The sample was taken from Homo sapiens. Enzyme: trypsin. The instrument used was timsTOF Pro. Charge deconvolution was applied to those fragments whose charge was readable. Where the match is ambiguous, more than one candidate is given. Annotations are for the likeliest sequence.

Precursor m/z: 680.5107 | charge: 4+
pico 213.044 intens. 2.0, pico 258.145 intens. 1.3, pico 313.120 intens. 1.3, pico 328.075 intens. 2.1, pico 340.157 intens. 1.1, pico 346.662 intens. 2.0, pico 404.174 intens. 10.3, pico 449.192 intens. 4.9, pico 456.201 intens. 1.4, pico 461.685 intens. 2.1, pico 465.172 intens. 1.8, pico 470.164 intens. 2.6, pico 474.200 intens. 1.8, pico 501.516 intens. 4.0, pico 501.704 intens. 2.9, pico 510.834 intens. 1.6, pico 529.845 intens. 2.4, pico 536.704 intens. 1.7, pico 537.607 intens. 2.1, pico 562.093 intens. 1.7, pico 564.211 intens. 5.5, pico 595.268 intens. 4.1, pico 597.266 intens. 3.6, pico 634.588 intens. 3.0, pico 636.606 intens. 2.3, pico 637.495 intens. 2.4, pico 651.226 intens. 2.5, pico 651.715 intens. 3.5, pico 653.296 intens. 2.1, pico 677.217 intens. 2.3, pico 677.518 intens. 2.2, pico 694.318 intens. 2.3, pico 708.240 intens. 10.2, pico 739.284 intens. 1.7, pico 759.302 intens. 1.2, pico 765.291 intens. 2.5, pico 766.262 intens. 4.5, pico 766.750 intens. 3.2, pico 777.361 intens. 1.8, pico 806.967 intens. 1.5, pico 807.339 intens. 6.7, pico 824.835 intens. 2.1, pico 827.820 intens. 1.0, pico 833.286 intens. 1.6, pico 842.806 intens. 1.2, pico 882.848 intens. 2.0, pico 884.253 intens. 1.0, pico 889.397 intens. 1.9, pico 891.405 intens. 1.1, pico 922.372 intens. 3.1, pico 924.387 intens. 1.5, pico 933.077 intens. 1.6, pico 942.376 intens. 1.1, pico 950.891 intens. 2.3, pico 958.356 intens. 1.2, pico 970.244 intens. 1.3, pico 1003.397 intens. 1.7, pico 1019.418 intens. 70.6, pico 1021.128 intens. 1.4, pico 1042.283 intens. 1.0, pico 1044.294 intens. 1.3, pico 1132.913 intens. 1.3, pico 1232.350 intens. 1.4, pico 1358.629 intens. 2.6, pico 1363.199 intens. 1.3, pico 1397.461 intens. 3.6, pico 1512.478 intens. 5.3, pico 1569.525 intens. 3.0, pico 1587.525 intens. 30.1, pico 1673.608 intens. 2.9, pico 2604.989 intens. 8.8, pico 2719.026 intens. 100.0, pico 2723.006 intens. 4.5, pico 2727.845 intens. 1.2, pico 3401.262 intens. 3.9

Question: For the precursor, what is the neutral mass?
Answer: 2718.014 Da = 4 × (m/z − 1.00728).

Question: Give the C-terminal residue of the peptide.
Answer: R (arginine).

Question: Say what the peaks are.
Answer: 449.192 (y3 +NC[+57.0215]R), 564.211 (y4 +D), 346.662 (y5++ +K), 807.339 (y6 +D), 404.174 (y6++), 922.372 (y7 +D), 461.685 (y7++), 1019.418 (y8 +P), 595.268 (y10++ +GI), 824.835 (y14++), 806.967 (y21+++), 637.495 (y22++++ +K), 651.226 (b12++), 708.240 (b13++ +N), 510.834 (b14+++ +D), 1587.525 (b15 +G), 529.845 (b15+++), 501.704 (y8-NH3++), 340.157 (b4-H2O), 470.164 (b9-NH3++), 1397.461 (b13-H2O), 1512.478 (b14-H2O), 1569.525 (b15-H2O), 2719.026 (parent)

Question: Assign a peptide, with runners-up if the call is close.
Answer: DGKGDAC[+57.0215]DHDDDNDGIPDDKDNC[+57.0215]R [firm]